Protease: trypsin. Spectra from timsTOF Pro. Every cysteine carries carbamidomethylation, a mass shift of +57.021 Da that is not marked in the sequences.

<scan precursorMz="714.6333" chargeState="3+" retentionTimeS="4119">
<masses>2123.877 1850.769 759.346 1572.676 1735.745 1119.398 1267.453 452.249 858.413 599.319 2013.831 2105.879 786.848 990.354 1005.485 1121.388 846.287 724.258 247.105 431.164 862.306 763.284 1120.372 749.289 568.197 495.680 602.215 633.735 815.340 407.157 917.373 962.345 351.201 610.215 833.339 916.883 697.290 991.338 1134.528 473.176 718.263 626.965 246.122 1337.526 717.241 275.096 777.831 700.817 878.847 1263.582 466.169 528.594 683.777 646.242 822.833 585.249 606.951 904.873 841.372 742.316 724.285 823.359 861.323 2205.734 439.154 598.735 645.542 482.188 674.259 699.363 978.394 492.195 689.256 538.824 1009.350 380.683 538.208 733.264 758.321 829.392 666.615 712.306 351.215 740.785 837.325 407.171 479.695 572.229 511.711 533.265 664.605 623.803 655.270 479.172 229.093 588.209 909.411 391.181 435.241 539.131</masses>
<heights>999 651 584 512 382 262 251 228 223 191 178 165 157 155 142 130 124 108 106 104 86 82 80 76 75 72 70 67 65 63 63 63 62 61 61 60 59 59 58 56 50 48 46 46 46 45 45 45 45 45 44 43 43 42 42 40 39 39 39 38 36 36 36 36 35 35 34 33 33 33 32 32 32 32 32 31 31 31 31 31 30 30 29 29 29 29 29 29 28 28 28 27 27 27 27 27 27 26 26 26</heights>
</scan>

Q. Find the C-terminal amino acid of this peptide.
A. Lysine, K.

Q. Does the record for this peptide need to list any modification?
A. No reportable modification.

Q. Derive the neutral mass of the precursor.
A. Neutral mass: 2140.878 Da; formula: (m/z − 1.00728) × 3.

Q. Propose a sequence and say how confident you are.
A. {"QYDYGDHEEFVCFTGFK": 0.99}

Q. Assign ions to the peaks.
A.
351.201: y3 +GFK
452.249: y4 +T
599.319: y5 +F
759.346: y6 +C
858.413: y7 +V
1005.485: y8 +F
1134.528: y9 +E
1263.582: y10 +E
700.817: y11++ +H
758.321: y12++ +D
1572.676: y13 +G
786.848: y13++
1735.745: y14 +Y
1850.769: y15 +D
2013.831: y16 +Y
407.157: b3 +QYD
742.316: y6-NH3
777.831: y13-H2O++
916.883: y15-H2O++
917.373: y15-NH3++
610.215: b5-NH3
724.258: b6-H2O
861.323: b7-H2O
862.306: b7-NH3
431.164: b7-H2O++
990.354: b8-H2O
991.338: b8-NH3
495.680: b8-H2O++
1119.398: b9-H2O
1120.372: b9-NH3
1267.453: b10-NH3
633.735: b10-H2O++
763.284: b12-H2O++
837.325: b13-NH3++
439.154: internal-GDHE
473.176: internal-YGDH

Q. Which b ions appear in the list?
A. b3.

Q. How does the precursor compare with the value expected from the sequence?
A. The calculated value is m/z 714.6352, and the resulting error is -2.6 ppm.